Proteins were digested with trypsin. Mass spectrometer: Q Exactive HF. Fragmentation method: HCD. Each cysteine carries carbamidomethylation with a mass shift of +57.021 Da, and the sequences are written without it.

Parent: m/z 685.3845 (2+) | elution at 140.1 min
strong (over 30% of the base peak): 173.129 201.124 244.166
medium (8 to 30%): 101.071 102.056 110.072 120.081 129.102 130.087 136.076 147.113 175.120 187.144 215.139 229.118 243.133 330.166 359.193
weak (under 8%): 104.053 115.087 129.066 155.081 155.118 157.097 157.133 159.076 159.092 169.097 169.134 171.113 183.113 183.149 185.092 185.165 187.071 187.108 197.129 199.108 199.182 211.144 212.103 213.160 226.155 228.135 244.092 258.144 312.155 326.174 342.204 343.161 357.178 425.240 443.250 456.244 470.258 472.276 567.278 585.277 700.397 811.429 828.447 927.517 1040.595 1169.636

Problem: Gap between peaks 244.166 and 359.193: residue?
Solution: The spacing comes out at 115.027. That corresponds to aspartate (D), residue mass 115.027.

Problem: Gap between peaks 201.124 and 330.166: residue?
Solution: The difference is 129.042, which corresponds to glutamate (E), residue mass 129.043.

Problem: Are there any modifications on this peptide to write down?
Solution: Negative.

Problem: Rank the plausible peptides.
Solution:
* TVELVQDLIDPK (prob. 99%)

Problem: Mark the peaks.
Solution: 101.07 = Imm-Q | 102.06 = Imm-E | 129.10 = y1-18 | 130.09 = y1-17 | 147.11 = y1 | 173.13 = a2 | 183.11 = b2-18 | 185.17 = int. LV-28 | 201.12 = b2 | 213.16 = int. LV | 215.14 = int. EL-28 | 226.16 = y2-18 | 228.14 = int. VQ | 229.12 = int. VE | 243.13 = int. EL | 244.09 = int. QD | 244.17 = y2 | 312.16 = b3-18 | 326.17 = int. IDP | 330.17 = b3 | 342.20 = int. VEL | 343.16 = int. VQD | 357.18 = int. QDL | 359.19 = y3 | 425.24 = b4-18 | 443.25 = b4 | 456.24 = int. LVQD | 470.26 = int. ELVQ | 472.28 = y4 | 828.45 = y7 | 927.52 = y8 | 1040.60 = y9 | 1169.64 = y10

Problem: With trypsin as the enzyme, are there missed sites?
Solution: None were missed.

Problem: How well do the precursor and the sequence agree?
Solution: +3.2 ppm, based on a calculated m/z of 685.3823.